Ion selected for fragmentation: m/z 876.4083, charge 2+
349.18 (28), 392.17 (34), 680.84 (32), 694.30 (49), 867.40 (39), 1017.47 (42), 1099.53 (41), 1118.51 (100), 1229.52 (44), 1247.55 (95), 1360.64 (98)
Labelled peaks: 349.18 y3 +SDK, 694.30 y6 +ETD, 1017.47 y9 +SHV, 1118.51 y10 +T, 1247.55 y11 +E, 1360.64 y12 +L, 867.40 precursor-H2O++
Matches:
* EYVLETSHVETDSDK - probable, 90%
PTMs: none | Elemental formula: C74H114N18O31 | Calculated mass: 1750.7897 Da | Error: +7.0 ppm | Intensity explained: 75% | Bond coverage: 6 of 14 | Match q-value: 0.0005 | Protein match: Chaperonin-like RBCX protein 1, chloroplastic (RBCX1, Q94AU9) | Position in protein: 160-174 | Residues whose order the peaks leave open: E1-V3, S7-V9, E10-D12, S13-K15

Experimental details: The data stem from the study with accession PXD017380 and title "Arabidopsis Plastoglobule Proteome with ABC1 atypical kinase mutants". The sample derives from Arabidopsis thaliana. The sample: strain: Col-0; time: 2.5 weeks growth; medium: soil, 16 hour photoperiod. Proteolysis: trypsin. Run on Q Exactive.